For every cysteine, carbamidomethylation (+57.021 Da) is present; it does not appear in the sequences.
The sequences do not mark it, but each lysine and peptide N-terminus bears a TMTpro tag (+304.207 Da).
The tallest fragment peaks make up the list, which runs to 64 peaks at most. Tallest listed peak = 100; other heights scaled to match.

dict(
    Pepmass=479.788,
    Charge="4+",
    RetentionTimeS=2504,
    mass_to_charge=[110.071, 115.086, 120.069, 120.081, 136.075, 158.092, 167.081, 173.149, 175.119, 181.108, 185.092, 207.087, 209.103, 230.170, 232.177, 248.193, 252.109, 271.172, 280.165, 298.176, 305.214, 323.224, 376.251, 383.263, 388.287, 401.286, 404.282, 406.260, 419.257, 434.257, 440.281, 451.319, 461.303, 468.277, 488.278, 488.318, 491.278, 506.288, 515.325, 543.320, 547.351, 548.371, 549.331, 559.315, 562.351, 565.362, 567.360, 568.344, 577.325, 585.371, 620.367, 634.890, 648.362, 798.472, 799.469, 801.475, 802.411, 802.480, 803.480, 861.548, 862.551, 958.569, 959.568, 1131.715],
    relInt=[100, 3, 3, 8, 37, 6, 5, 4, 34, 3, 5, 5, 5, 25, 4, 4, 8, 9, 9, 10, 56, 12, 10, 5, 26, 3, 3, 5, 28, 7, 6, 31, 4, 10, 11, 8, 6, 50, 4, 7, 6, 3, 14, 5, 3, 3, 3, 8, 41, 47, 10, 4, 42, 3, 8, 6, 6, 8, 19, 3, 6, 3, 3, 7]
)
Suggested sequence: NSAAHNKPSLIR, probability 99%
Calculated monoisotopic mass: 1915.1249 Da | Matched intensity: 63% | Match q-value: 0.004 | Species: Mus musculus | Precursor neutral mass: 1915.123 Da | Cleavage: one end was not made by the enzyme
What each peak is: 110.07 is immonium H, 158.09 is y1-17, 167.08 is int(PS-18), 175.12 is y1, 181.11 is int(AH-28), 185.09 is int(PS), 209.10 is int(AH), 252.11 is int(HN), 280.17 is int(PSL-18), 298.18 is int(PSL), 305.21 is intact tag, 401.29 is y3, 419.26 is b1, 488.28 is b2-18, 488.32 is y4, 506.29 is b2, 547.35 is int(NK), 549.33 is a3, 559.32 is b3-18, 567.36 is y5-18, 568.34 is y5-17, 577.33 is b3, 585.37 is y5, 620.37 is a4, 634.89 is y8^2+, 648.36 is b4, 958.57 is precursor^2+, 1131.72 is y7

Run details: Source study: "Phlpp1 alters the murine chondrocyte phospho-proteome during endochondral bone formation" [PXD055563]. Species sampled: Mus musculus. Recorded for this sample: material: chondrocytes; extract: total protein (unenriched); fraction: 01. Proteolytic enzyme: trypsin. Source instrument: Orbitrap Fusion Lumos.